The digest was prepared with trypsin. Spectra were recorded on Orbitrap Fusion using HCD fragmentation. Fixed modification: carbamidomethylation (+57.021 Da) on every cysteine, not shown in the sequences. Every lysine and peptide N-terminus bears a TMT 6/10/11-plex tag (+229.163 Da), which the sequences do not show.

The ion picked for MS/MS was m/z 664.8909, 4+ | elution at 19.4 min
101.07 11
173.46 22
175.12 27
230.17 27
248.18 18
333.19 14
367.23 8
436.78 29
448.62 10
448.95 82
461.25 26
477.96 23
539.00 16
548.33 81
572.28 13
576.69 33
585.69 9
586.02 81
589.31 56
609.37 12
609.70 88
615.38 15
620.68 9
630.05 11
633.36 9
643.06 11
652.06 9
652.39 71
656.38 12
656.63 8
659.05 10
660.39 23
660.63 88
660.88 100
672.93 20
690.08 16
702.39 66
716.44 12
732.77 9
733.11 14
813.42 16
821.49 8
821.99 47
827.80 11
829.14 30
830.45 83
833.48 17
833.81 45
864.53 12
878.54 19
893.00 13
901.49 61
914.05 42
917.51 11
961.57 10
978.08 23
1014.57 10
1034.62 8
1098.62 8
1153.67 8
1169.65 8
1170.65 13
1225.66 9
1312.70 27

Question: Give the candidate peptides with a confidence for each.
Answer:
* VKADKDSPNLAQLQQASR 0.99

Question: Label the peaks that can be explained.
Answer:
101.07: Imm-Q
175.12: y1
230.17: tag ion
333.19: y3
436.78: b4²⁺
448.95: b6³⁺
461.25: y4
477.96: b7³⁺
548.33: b9³⁺
572.28: y5-NH3
586.02: b10³⁺
589.31: y5
609.70: b11³⁺
652.39: b12³⁺
660.39: precursor-H2O⁴⁺
660.63: precursor-NH3⁴⁺
660.88: precursor-NH3⁴⁺ 13C
672.93: b6²⁺
690.08: b13³⁺
702.39: y6
716.44: b7²⁺
732.77: b14³⁺
733.11: b14³⁺ 13C
813.42: y7-NH3
821.99: b9²⁺
830.45: y7
878.54: b10²⁺
893.00: y14²⁺
901.49: y8
914.05: b11²⁺
978.08: b12²⁺
1014.57: y9
1034.62: b13²⁺
1153.67: b15-H2O²⁺
1225.66: y11
1312.70: y12